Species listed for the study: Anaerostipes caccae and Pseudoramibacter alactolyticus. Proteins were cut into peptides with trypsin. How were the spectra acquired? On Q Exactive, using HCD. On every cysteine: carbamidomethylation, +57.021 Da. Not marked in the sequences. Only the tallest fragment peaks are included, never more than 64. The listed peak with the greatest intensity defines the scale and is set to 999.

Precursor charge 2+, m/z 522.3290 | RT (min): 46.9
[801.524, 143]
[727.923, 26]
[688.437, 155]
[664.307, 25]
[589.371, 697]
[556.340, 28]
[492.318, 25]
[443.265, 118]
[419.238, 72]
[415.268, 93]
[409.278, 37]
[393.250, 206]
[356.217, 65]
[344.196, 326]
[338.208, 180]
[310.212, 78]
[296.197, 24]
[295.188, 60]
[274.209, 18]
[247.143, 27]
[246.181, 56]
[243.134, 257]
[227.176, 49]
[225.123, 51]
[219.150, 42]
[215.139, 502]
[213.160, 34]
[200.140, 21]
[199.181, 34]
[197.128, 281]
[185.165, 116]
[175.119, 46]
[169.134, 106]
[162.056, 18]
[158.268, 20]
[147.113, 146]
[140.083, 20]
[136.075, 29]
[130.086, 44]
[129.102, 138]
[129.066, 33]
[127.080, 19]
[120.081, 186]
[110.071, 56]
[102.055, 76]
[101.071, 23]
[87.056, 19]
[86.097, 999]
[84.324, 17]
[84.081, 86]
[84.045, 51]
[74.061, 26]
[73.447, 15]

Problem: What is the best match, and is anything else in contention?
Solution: ELLVPVFVK 0.99

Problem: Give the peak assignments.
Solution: [(84.045, "imm(E-H2O)"), (84.081, "imm(K-NH3)"), (86.097, "imm(L/I)"), (102.055, "a1"), (120.081, "imm(F)"), (129.102, "y1-H2O"), (130.086, "y1-NH3"), (147.113, "y1"), (169.134, "VP-CO internal"), (185.165, "LV-CO internal"), (197.128, "VP internal"), (199.181, "LL-CO internal"), (213.160, "LV internal"), (215.139, "a2"), (219.150, "VF-CO internal"), (225.123, "b2-H2O"), (227.176, "LL internal"), (243.134, "b2"), (246.181, "y2"), (247.143, "VF internal"), (295.188, "y5++"), (296.197, "VPV internal"), (310.212, "LVP internal"), (338.208, "b3-H2O"), (344.196, "PVF internal"), (356.217, "b3"), (393.250, "y3"), (409.278, "LVPV internal"), (443.265, "VPVF internal"), (492.318, "y4"), (589.371, "y5"), (688.437, "y6"), (801.524, "y7")]